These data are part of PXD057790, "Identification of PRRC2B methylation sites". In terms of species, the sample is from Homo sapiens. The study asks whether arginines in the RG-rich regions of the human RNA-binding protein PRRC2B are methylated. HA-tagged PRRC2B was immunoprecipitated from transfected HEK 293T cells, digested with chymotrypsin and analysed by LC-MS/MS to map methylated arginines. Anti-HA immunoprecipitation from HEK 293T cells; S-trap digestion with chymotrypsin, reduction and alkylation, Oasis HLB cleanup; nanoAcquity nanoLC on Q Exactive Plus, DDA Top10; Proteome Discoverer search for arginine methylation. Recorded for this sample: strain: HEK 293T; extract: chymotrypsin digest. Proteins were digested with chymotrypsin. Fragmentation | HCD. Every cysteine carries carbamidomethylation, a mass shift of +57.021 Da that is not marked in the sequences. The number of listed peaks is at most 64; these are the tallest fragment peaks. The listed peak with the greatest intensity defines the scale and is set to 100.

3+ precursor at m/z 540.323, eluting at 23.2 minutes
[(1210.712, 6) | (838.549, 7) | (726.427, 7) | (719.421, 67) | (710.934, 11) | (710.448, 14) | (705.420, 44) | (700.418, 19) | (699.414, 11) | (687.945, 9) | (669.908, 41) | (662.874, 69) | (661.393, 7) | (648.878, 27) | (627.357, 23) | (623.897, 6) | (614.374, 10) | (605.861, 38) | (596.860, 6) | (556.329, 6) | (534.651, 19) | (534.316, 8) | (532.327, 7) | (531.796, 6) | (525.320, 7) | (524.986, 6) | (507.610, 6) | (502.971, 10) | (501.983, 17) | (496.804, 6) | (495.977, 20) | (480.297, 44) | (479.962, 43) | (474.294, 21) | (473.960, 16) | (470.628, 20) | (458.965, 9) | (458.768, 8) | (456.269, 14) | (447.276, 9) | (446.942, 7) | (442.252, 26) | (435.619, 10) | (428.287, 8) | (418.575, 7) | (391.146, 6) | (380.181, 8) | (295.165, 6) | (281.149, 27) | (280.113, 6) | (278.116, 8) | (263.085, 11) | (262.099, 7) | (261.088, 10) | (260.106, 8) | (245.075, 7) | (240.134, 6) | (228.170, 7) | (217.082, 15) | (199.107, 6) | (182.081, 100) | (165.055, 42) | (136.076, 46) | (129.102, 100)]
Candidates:
1) DEKKKGPKVTVKVY [confident]
Mods: none; Chemical formula: C74H127N19O21; Share of listed intensity explained: 33%; Source protein: Peptidyl-prolyl cis-trans isomerase B (PPIB, P23284); Specificity: one end was not made by the enzyme
Matched peaks: 182.081 is y1+, 136.076 is Y immonium, 669.908 is b12++, 605.861 is b11++, 281.149 is y2+, 534.651 is precursor-NH3+++, 501.983 is y13+++, 217.082 is a2+, 456.269 is b8++, 710.934 is b13-NH3++, 458.965 is y12+++, 687.945 is y12++, 534.316 is precursor-H2O+++, 428.287 is internal KVTV, 245.075 is b2+, 661.393 is b12-NH3++, 623.897 is y11++, 556.329 is b10++, 596.860 is b11-H2O++, 1210.712 is b11+